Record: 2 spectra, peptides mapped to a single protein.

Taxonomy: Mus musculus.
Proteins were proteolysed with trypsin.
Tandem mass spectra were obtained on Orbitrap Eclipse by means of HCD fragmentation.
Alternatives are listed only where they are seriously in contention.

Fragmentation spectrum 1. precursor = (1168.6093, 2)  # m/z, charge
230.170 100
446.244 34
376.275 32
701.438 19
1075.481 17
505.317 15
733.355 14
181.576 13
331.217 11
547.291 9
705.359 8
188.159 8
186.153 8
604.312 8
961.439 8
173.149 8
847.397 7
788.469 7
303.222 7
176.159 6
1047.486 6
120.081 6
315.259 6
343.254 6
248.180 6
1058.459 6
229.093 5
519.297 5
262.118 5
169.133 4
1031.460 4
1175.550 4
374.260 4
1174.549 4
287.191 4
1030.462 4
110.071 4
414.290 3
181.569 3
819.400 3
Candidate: [+229.1629]-TDTGENNNVFNLSPVEK[+229.1629]
Assignment confidence: 99%
Peak labels:
230.170 100 (intact tag)
446.244 34 (b2)
376.275 32 (y1)
701.438 19 (y4)
1075.481 17 (b8)
505.317 15 (y2)
733.355 14 (b5)
181.576 13 (?)
331.217 11 (b1)
547.291 9 (b3)
705.359 8 (a5)
188.159 8 (?)
186.153 8 (?)
604.312 8 (b4)
961.439 8 (b7)
173.149 8 (?)
847.397 7 (b6)
788.469 7 (y5)
303.222 7 (a1)
176.159 6 (?)
1047.486 6 (a8)
120.081 6 (imm F)
315.259 6 (?)
343.254 6 (?)
248.180 6 (?)
1058.459 6 (b8-NH3)
229.093 5 (int NN)
519.297 5 (a3)
262.118 5 (int FN)
169.133 4 (?)
1031.460 4 (?)
1175.550 4 (b9+i)
374.260 4 (?)
1174.549 4 (b9)
287.191 4 (?)
1030.462 4 (?)
110.071 4 (?)
414.290 3 (?)
181.569 3 (?)
819.400 3 (a6)

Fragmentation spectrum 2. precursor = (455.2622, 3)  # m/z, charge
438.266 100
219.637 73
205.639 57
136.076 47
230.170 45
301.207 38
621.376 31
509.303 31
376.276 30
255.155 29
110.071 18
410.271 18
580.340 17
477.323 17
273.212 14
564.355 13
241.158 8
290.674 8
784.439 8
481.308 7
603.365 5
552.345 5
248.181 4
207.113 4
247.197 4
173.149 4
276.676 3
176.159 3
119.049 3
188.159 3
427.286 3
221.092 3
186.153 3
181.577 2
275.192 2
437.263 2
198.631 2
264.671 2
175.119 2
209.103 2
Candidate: [+229.1629]-AHAAYGSTK[+229.1629]
Assignment confidence: 99%
Peak labels:
438.266 100 (b2)
219.637 73 (b2^2)
205.639 57 (?)
136.076 47 (imm Y)
230.170 45 (intact tag)
301.207 38 (b1)
621.376 31 (y4)
509.303 31 (b3)
376.276 30 (y1)
255.155 29 (b3^2)
110.071 18 (imm H)
410.271 18 (a2)
580.340 17 (b4)
477.323 17 (y2)
273.212 14 (a1)
564.355 13 (y3)
241.158 8 (?)
290.674 8 (b4^2)
784.439 8 (y5)
481.308 7 (a3)
603.365 5 (y4-H2O)
552.345 5 (a4)
248.181 4 (?)
207.113 4 (?)
247.197 4 (?)
173.149 4 (?)
276.676 3 (?)
176.159 3 (?)
119.049 3 (?)
188.159 3 (?)
427.286 3 (?)
221.092 3 (int YG)
186.153 3 (?)
181.577 2 (?)
275.192 2 (?)
437.263 2 (?)
198.631 2 (?)
264.671 2 (?)
175.119 2 (?)
209.103 2 (int HA)

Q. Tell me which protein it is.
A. Membrane-associated phosphatidylinositol transfer protein 2 (Pitpnm2, Q6ZPQ6).

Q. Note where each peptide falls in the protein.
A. TDTGENNNVFNLSPVEK (117-133), AHAAYGSTK (1190-1198).

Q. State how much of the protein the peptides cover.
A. 2% of the sequence (26 out of 1335 residues).